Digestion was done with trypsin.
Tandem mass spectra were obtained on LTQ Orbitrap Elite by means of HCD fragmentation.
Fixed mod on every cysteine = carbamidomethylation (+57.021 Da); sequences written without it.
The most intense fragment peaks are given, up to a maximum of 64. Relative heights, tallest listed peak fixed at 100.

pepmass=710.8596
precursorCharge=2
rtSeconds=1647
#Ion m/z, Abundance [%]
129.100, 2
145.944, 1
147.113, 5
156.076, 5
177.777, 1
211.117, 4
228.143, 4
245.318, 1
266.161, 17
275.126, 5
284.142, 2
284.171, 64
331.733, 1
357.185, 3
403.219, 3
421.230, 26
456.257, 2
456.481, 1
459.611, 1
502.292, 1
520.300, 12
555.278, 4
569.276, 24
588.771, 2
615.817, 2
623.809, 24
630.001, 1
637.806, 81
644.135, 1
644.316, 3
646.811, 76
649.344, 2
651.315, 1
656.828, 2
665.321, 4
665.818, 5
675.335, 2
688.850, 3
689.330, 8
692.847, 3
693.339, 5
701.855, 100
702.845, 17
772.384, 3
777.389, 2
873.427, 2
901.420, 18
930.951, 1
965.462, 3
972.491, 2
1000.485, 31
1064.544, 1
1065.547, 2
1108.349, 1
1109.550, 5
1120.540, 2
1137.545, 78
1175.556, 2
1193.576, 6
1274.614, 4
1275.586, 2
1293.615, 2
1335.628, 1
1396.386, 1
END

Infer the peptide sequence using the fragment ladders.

The neutral mass of the precursor (m/z 710.8596, 2+) is 1419.705 Da.

For the y series, read from the C-terminus and start from water plus a proton (19.018):
y1 147.113: +128.095 = K
y2 284.171: +137.058 = H
y3 421.230: +137.059 = H
y4 520.300: +99.070 = V
y5 649.344: +129.044 = E
y6 777.389: +128.045 = Q
y8 965.462: +188.073 = a gap that may be G + M, or S + T (this step gives no order)
y9 1064.544: +99.082 = V
y10 1193.576: +129.032 = E
From the last y ion to the whole peptide (MH+): 227.14 = a gap that may be A + R, or L/I + N, or Q + V (this step gives no order)

b ladder as read from the N-terminus, with a proton (1.007) as the base:
b2 228.143: +227.136 = a gap that may be A + R, or L/I + N, or Q + V (this step gives no order)
b3 357.185: +129.042 = E
b4 456.257: +99.072 = V
b6 644.316: +188.059 = a gap that may be G + M (this step gives no order)
b7 772.384: +128.068 = Q
b8 901.420: +129.036 = E
b9 1000.485: +99.065 = V
b10 1137.545: +137.060 = H
b11 1274.614: +137.069 = H
From the end of the b ladder to the whole peptide (MH+, less water): 128.09 = K

That gives <gap 227.136>EV<gap 188.059>QEVHHK; these steps do not settle the rest.

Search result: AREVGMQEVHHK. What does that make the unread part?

Gap 227.136 -> AR (227.138)
Gap 188.059 -> GM (188.062)
The peptide's calculated mass is 1419.704 Da.

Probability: 99%
Assignments:
| m/z | ion |
|---|---|
| 147.113 | y1 |
| 284.171 | y2 |
| 421.230 | y3 |
| 520.300 | y4 |
| 649.344 | y5 |
| 777.389 | y6 |
| 965.462 | y8 |
| 1064.544 | y9 |
| 1193.576 | y10 |
| 675.335 | y11++ |
| 228.143 | b2 |
| 357.185 | b3 |
| 456.257 | b4 |
| 644.316 | b6 |
| 772.384 | b7 |
| 901.420 | b8 |
| 1000.485 | b9 |
| 1137.545 | b10 |
| 569.276 | b10++ |
| 1274.614 | b11 |
| 637.806 | b11++ |
| 266.161 | y2-H2O |
| 403.219 | y3-H2O |
| 502.292 | y4-H2O |
| 1175.556 | y10-H2O |
| 588.771 | y10-NH3++ |
| 211.117 | b2-NH3 |
| 1120.540 | b10-NH3 |
| 873.427 | a8 |
| 972.491 | a9 |
| 1109.550 | a10 |
| 701.855 | precursor-H2O++ |
| 275.126 | int HH |